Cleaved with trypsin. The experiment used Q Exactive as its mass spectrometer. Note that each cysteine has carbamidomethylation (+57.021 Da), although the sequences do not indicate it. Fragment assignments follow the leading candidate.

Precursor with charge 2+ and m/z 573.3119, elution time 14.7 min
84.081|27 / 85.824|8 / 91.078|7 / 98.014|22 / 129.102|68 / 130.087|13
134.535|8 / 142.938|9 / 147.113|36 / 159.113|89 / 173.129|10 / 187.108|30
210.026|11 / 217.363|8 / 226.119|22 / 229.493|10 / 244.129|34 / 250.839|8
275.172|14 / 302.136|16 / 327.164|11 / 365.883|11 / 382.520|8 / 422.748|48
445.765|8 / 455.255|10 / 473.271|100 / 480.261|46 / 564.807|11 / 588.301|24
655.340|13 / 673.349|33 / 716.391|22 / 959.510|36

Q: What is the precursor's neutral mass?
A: 1144.609 Da, calculated as (m/z − 1.00728) × 2.

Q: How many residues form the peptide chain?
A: 11 residues in total.

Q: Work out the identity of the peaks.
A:
| m/z | ion |
|---|---|
| 147.113 | y1 +K |
| 275.172 | y3 +GA |
| 473.271 | y5 +PT |
| 588.301 | y6 +D |
| 716.391 | y7 +K |
| 422.748 | y8²⁺ +K |
| 959.510 | y9 +D |
| 480.261 | y9²⁺ |
| 187.108 | b2 +SV |
| 302.136 | b3 +D |
| 673.349 | b6 +KKD |
| 129.102 | y1-H2O |
| 130.087 | y1-NH3 |
| 455.255 | y5-H2O |
| 655.340 | b6-H2O |
| 159.113 | a2 |
| 564.807 | precursor-NH3²⁺ |
| 244.129 | DK internal |
| 327.164 | PTGA internal |
| 84.081 | imm K-NH3 |

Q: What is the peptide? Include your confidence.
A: SVDKKDPTGAK
Certainty: 99%
Other contenders: none

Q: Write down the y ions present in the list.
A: y1, y3, y5, y6, y7, y8 and y9.

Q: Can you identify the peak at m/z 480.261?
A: m/z 480.261 is due to y9²⁺, that is, the last 9 residues (DKKDPTGAK), charge 2+.

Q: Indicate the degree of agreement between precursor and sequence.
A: Calculation gives m/z 573.3117, hence an error of +0.4 ppm.

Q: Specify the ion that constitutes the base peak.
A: m/z 473.271 corresponds to y5, i.e. the last 5 residues (PTGAK), charge 1+.